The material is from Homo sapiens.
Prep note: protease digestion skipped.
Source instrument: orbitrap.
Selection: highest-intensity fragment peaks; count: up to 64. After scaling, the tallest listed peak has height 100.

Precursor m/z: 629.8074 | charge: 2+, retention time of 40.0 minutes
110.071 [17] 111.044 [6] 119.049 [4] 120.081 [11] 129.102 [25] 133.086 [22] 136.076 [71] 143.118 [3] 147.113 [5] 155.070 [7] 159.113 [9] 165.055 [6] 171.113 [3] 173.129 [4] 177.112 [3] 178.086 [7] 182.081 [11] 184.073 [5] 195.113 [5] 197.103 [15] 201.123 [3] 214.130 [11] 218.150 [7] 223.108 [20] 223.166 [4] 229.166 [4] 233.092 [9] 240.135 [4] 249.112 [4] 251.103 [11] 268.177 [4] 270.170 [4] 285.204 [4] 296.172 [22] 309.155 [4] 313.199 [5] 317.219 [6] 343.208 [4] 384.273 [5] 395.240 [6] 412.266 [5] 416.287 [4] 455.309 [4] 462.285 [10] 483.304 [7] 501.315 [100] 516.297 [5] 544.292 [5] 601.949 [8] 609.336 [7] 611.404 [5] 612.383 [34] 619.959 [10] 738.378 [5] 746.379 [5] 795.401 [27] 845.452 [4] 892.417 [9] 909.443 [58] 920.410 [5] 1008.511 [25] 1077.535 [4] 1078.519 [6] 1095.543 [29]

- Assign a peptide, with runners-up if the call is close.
  YSVNGERLGTY, probability 0.99

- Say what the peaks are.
  182.081 is y1, 609.336 is y5, 738.378 is y6, 795.401 is y7, 909.443 is y8, 1008.511 is y9, 1095.543 is y10, 251.103 is b2, 1077.535 is b10, 892.417 is y8-NH3, 1078.519 is y10-NH3, 233.092 is b2-H2O, 223.108 is a2, 136.076 is immonium Y

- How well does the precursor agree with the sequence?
  The theoretical m/z is 629.8068, which gives an error of +1.0 ppm.